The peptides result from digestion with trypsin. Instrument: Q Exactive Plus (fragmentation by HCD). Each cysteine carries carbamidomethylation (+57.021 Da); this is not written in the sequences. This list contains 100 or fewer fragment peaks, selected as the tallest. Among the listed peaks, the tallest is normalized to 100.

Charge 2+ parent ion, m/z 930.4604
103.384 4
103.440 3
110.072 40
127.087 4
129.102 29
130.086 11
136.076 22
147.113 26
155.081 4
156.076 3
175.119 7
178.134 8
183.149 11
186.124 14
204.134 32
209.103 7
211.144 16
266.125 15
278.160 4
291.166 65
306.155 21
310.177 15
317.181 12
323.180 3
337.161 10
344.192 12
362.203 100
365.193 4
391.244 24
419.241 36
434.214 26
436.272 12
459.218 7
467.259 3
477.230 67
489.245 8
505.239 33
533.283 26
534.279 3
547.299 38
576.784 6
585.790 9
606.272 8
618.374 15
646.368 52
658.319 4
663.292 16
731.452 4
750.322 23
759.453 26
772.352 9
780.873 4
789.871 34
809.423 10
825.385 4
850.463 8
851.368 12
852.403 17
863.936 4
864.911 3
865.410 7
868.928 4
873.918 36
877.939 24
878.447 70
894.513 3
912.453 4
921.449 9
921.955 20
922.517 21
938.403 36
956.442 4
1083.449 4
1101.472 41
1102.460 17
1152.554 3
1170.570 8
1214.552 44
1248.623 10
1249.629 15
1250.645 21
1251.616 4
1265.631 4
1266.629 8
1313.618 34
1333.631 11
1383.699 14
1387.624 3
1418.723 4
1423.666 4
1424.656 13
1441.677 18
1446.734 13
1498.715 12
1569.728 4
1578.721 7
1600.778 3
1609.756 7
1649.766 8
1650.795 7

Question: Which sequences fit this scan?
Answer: IPAHQVLYSTSGEN(+0.98)ASGK
Estimated confidence: 0.99
Lower-ranked matches: none close

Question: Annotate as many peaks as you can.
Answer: 362.203 [y4] | 477.230 [y5] | 291.166 [y3] | 646.368 [b6] | 1214.552 [y12] | 1101.472 [y11] | 110.072 [imm. H] | 547.299 [b5] | 419.241 [b4] | 938.403 [y10] | 873.918 [y17^2] | 1313.618 [y13] | 789.871 [y15^2] | 204.134 [y2] | 129.102 [y1-18] | 434.214 [int PAHQ] | 533.283 [int PAHQV] | 147.113 [y1] | 759.453 [b7] | 391.244 [a4] | 750.322 [y8] | 136.076 [imm. Y] | 922.517 [b8] | 306.155 [int PAH] | 921.955 [p-17^2] | 1441.677 [y14] | 663.292 [y7] | 211.144 [b2] | 266.125 [int HQ] | 618.374 [a6] | 186.124 [y2-18] | 1383.699 [b13] | 1424.656 [y14-17] | 1498.715 [b14] | 344.192 [y4-18] | 851.368 [y9] | 130.086 [y1-17] | 183.149 [a2] | 337.161 [int AHQ] | 921.449 [p-18^2] | 1649.766 [y16] | 606.272 [y6] | 865.410 [y17-17^2] | 459.218 [y5-18] | 209.103 [int AH] | 365.193 [int HQV] | 1423.666 [y14-18] | 825.385 [y16^2] | 731.452 [a7] | 780.873 [y15-18^2] | 1083.449 [y11-18] | 894.513 [a8] | 864.911 [y17-18^2]